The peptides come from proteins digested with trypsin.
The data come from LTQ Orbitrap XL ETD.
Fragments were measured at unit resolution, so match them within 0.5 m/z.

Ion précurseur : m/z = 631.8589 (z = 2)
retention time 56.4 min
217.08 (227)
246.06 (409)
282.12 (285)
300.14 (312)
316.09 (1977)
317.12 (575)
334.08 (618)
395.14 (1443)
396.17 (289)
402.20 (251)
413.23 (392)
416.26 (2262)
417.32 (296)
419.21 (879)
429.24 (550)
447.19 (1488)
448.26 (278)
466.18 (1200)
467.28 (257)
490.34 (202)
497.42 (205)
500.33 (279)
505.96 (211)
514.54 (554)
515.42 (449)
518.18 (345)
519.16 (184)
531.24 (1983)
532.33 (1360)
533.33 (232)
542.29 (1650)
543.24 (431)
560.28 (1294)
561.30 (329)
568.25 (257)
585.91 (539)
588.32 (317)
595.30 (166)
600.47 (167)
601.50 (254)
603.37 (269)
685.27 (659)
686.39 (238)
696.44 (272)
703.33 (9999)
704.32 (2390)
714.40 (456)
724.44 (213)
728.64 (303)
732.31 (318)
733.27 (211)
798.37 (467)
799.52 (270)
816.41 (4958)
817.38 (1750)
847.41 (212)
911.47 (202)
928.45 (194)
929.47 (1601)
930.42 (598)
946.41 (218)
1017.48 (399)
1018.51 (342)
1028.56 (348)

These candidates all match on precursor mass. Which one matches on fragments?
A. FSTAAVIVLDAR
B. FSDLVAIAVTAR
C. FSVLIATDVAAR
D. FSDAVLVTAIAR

The answer is C, FSVLIATDVAAR.

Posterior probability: 98%
Ion assignments: b2-H2O 217.08, y2 246.06, y3-NH3 300.14, b3-H2O 316.09, b3 334.08, y4 416.26, y4 13C 417.32, a4 419.21, b4-H2O 429.24, b4 447.19, b4 13C 448.26, y5 531.24, b5-H2O 542.29, b5-H2O 13C 543.24, b5 560.28, b5 13C 561.30, a6 603.37, y7-H2O 685.27, y7-H2O 13C 686.39, y7 703.33, y7 13C 704.32, b7-H2O 714.40, b7 732.31, y8-H2O 798.37, y8-H2O 13C 799.52, y8 816.41, y8 13C 817.38, b8 847.41, y9-H2O 911.47, b9-H2O 928.45, y9 929.47, y9 13C 930.42, b9 946.41, b10 1017.48, y10 1028.56